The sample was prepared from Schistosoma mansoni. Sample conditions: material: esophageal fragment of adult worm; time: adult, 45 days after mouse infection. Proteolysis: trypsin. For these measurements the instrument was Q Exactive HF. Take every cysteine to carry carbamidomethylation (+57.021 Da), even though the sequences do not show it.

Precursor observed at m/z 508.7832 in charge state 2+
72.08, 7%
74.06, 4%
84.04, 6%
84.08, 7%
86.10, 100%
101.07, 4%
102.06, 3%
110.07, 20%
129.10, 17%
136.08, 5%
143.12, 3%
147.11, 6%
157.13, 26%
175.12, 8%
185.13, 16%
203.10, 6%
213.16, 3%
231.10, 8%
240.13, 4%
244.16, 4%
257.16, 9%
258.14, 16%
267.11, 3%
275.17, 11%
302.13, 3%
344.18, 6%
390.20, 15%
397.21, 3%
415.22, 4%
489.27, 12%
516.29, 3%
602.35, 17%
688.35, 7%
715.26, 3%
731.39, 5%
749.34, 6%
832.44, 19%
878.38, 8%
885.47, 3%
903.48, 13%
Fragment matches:
72.08 → imm. V
74.06 → imm. T
84.04 → imm. E-H2O
84.08 → imm. K-NH3
86.10 → imm. L/I
101.07 → imm. Q
102.06 → imm. E
129.10 → y1-H2O
147.11 → y1
157.13 → a2
185.13 → b2
203.10 → int(TE-CO)
213.16 → int(LV)
231.10 → int(TE)
257.16 → y2-H2O
258.14 → y2-NH3
275.17 → y2
302.13 → int(ATE)
344.18 → int(TEL)
390.20 → y3
397.21 → b4-H2O
415.22 → b4
489.27 → y4
602.35 → y5
731.39 → y6
832.44 → y7
885.47 → y8-H2O
903.48 → y8
Rank 1: IATELVDQK
Probability: 99%
Calculated mass: 1015.5550 Da; Precursor mass error: -3.1 ppm; Share of listed intensity explained: 83%; Bond coverage: 8 of 8